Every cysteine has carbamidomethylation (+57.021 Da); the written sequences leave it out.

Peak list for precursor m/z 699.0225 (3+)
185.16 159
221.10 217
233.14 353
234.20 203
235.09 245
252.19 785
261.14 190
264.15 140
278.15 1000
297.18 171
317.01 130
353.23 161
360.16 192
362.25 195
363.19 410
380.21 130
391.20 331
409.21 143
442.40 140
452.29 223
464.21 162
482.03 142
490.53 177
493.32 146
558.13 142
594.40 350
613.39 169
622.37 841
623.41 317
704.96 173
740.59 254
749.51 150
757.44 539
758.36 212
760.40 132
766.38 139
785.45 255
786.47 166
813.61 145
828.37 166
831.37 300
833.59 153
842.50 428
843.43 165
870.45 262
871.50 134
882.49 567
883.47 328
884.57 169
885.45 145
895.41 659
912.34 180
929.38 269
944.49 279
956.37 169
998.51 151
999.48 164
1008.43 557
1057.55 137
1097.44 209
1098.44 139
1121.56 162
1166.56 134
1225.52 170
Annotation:
- 252.19: y2
- 380.21: y3
- 493.32: y4
- 594.40: y5
- 757.44: y6
- 870.45: y7
- 998.51: y8
- 1166.56: y10
- 221.10: b2
- 828.37: b7
- 929.38: b8
- 1097.44: b10
- 1225.52: b11
- 613.39: b11++
- 362.25: y3-H2O
- 363.19: y3-NH3
- 912.34: b8-NH3
- 1008.43: b9-H2O
- 758.36: y6 isotope
- 871.50: y7 isotope
- 1098.44: b10 isotope
Putative IDs: {"YGMNPHQTPAQLYTLQPK[Label:13C(6)15N(2)]": "99%"}
Modified residues: a heavy SILAC label on K18; Formula: C88[13C]6H143N23[15N]2O27S; Share of listed intensity explained: 34%; Cleavages seen: 10 of 17; Source protein: Bifunctional purine biosynthesis protein ATIC (ATIC, P31939); Organism: Homo sapiens

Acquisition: Sample source (organism): Homo sapiens. Recorded on Orbitrap Fusion. Fragments were measured at unit resolution, so match them within 0.5 m/z.